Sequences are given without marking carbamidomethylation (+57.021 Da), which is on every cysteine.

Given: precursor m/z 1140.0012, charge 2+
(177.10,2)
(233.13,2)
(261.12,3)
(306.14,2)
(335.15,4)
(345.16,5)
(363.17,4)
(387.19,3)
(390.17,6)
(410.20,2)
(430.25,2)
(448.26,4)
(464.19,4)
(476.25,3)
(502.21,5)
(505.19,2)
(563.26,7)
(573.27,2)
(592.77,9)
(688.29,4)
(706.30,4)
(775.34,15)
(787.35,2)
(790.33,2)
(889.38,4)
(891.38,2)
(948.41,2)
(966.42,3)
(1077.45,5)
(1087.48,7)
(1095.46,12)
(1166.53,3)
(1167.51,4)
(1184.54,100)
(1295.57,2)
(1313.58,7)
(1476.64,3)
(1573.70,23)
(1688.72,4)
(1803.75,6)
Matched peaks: y2 at 335.15 | y3 at 464.19 | y4 at 563.26 | y6 at 775.34 | y7 at 889.38 | y9 at 1087.48 | y10 at 1184.54 | y10++ at 592.77 | y11 at 1313.58 | y12 at 1476.64 | y13 at 1573.70 | y13++ at 787.35 | y14 at 1688.72 | y15 at 1803.75 | b3 at 306.14 | b4 at 363.17 | b5 at 476.25 | b7 at 706.30 | b9 at 966.42 | b10 at 1095.46 | y10-H2O at 1166.53 | y10-NH3 at 1167.51 | y11-H2O at 1295.57 | b4-H2O at 345.16 | b6-H2O at 573.27 | b7-H2O at 688.29 | b9-H2O at 948.41 | b10-H2O at 1077.45 | a2 at 177.10 | a5 at 448.26 | internal PY-CO at 233.13 | internal PY at 261.12 | internal TGID at 387.19 | internal PYE at 390.17 | internal PPTN at 410.20 | internal DPYE at 505.19
Peptide: GFTGIDDPYEPPTNPDVECR (near certain)
Modified residues: only the fixed ones
Molecular formula: C98H143N25O36S
Error: +1.3 ppm
Intensity explained: 96%
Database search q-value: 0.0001
Protein: Probable adenylyl-sulfate kinase (cysC, P72940)
Position in protein: 133-152
Protein's organism: Synechocystis sp.
Measured neutral mass: 2277.988 Da
Residues whose order the peaks leave open: G1-T3, P12-T13, P15-D16, C19-R20

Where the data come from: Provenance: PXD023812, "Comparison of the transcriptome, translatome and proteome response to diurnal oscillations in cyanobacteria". The sample under study is from Synechocystis sp. PCC 6803 substr. GT-I. Conditions of this sample: strain: PCC 6803 substrain GT-I; material: cells; medium: BG-11; setting: turbidostat photobioreactor, artificial day-night light regime, 7% CO2. Digest: trypsin. MS instrument: Q Exactive HF | fragmentation: HCD.